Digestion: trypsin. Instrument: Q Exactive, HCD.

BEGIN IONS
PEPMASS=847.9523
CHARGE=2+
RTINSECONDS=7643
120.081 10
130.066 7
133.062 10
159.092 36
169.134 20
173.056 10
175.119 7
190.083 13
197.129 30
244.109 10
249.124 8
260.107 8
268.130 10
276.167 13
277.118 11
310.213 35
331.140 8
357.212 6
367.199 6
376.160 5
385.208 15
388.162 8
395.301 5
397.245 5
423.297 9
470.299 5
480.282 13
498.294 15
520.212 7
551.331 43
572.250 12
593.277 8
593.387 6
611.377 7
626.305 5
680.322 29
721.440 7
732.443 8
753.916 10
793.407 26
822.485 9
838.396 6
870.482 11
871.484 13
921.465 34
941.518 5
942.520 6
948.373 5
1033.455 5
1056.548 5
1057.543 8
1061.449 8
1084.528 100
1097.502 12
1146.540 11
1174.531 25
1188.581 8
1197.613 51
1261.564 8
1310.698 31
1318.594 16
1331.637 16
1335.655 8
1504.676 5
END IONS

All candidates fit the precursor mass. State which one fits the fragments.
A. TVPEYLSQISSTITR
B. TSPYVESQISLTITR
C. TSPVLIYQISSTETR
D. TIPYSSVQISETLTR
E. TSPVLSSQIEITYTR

C
How many b and y ions does each candidate match? 2 for A, 3 for B, 12 for C, 2 for D and 7 for E.

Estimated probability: 0.99
Peak annotations: int(PV-CO) at 169.134, y1 at 175.119, int(PV) at 197.129, b3-H2O at 268.130, y2 at 276.167, int(PVL) at 310.213, a4 at 357.212, b4-H2O at 367.199, b4 at 385.208, int(SPVL) at 397.245, int(PVLI) at 423.297, a5 at 470.299, b5-H2O at 480.282, b5 at 498.294, b6 at 611.377, y6 at 680.322, y13(2+) at 753.916, y7 at 793.407, y8 at 921.465, y9 at 1084.528, y10 at 1197.613, y11 at 1310.698
Likely also present: MGAVFMDAPVSGGVGAAR (2+), giving b3 at 260.107, y10 at 870.482, y11 at 941.518, y12 at 1056.548